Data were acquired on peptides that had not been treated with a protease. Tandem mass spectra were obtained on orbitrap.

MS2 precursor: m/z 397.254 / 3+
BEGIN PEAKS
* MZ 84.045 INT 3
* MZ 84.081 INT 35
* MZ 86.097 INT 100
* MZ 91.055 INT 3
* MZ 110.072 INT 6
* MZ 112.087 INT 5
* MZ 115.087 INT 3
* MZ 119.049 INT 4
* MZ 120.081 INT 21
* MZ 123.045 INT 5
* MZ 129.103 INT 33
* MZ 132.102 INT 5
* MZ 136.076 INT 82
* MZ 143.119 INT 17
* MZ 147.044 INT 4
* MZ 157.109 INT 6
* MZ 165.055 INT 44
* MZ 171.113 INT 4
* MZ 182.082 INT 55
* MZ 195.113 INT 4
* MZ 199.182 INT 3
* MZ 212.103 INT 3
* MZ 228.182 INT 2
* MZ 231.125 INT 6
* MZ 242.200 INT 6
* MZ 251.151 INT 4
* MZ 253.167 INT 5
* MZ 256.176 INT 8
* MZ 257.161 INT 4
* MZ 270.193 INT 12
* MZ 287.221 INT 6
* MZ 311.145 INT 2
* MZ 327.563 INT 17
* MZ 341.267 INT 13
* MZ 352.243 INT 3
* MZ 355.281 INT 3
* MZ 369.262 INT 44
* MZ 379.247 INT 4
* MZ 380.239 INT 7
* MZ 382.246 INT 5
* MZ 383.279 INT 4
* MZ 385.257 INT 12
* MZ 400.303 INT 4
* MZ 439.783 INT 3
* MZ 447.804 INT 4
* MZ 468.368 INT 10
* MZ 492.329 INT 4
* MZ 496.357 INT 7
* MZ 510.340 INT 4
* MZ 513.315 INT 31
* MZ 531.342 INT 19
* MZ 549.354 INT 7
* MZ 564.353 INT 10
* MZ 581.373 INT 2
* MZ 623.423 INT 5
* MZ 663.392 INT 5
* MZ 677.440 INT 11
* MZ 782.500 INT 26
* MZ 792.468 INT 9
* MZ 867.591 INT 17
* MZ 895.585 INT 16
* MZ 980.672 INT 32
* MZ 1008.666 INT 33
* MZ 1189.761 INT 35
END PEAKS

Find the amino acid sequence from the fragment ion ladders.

The precursor, m/z 397.254 with charge state 3+, has neutral mass 1188.740 Da.

Stepping through the y ions from the C-terminus, beginning from water plus a proton (19.018):
y1 182.082: +163.064 = Y
y(n) 564.353: +382.271 = a stretch that the mass alone does not identify
y(n) 677.440: +113.087 = L/I
y(n) 792.468: +115.028 = D
From the last y ion to the intact peptide (MH+): 397.28 = a stretch that the mass alone does not identify

The b series is read from the N-terminus and starts from a proton (1.007):
b2 270.193: +269.186 = a gap (could be L/I + R, in either order)
b4 513.315: +243.122 = a gap (could be D + K, or R + S, in either order)
b6 782.500: +269.185 = a gap (could be L/I + R, in either order)
b7 895.585: +113.085 = L/I
b8 1008.666: +113.081 = L/I
MH+ - H2O - last b ion: 163.07 = Y

Between the cleavages of b 270.193 and y 792.468, by the precursor mass: 128.09 = K
Between the cleavages of b 782.500 and y 564.353, by the precursor mass: 156.10 = R

So far the sequence reads [269.186 Da]KDLRLLY, with masses in place of the unread parts. L is written for L/I.

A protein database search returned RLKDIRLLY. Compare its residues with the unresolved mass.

The gap of 269.186 is RL, calculated 269.185.
The whole peptide comes to 1188.734 Da, against 1188.740 measured.

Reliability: 0.99
Fragment ions: 84.08 immonium K-17; 86.10 immonium L/I; 112.09 immonium R-17; 136.08 immonium Y; 182.08 y1; 242.20 a2; 253.17 b2-17; 257.16 b4^2; 270.19 b2; 383.28 IRL internal; 439.78 b7-17^2; 513.32 b4; 564.35 y4; 677.44 y5; 782.50 b6; 792.47 y6; 867.59 a7; 895.59 b7; 980.67 a8; 1008.67 b8